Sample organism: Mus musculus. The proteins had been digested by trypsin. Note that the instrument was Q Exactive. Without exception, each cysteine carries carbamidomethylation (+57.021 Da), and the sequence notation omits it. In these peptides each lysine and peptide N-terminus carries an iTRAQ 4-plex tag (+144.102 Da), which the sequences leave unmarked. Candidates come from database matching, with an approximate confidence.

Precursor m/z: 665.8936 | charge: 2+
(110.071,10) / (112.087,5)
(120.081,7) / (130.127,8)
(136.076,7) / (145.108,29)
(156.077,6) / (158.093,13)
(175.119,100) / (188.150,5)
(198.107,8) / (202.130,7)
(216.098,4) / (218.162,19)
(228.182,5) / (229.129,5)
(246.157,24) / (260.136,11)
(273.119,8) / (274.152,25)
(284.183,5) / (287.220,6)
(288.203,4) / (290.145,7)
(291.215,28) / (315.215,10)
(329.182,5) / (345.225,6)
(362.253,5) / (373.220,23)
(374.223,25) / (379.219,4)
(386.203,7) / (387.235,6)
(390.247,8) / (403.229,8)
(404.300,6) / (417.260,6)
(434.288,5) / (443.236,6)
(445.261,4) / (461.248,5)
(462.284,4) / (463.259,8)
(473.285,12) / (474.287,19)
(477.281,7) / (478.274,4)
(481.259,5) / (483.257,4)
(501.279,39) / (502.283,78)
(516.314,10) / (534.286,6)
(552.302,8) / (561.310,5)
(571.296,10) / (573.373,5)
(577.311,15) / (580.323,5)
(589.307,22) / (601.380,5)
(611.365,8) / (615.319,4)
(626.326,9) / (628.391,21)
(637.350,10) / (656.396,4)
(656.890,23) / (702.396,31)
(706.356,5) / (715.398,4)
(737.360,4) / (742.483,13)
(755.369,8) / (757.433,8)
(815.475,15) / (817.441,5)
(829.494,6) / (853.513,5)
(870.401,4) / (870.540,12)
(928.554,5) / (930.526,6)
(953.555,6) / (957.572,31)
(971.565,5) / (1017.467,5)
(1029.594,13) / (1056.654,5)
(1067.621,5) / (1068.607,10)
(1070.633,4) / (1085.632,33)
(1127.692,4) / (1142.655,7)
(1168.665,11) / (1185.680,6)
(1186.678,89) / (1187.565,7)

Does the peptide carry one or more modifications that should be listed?
No.

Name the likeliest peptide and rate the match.
TQSQLLIIDR (0.99)

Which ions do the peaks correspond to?
175.119 is y1, 1085.632 is y9, 702.396 is b5, 957.572 is y8, 145.108 is cleaved tag, 246.157 is b1, 656.890 is precursor-18^2, 589.307 is b4, 218.162 is a1, 815.475 is b6, 158.093 is y1-17, 742.483 is y6, 870.540 is y7, 571.296 is b4-18, 1068.607 is y9-17, 516.314 is y4, 273.119 is y2-17, 403.229 is y3, 386.203 is y3-17, 290.145 is y2, 443.236 is b3-18, 461.248 is b3, 928.554 is b7, 112.087 is imm R-17, 853.513 is y7-17, 329.182 is internal SQL, 561.310 is a4, 1067.621 is y9-18

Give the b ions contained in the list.
b1, b3, b4, b5, b6 and b7.

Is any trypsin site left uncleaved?
Count: 0.

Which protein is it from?
Syntaxin-binding protein 3 (Stxbp3, Q60770), residues 231 to 240 (shared; other genes: 1).

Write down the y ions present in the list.
y1, y2, y3, y4, y6, y7, y8 and y9.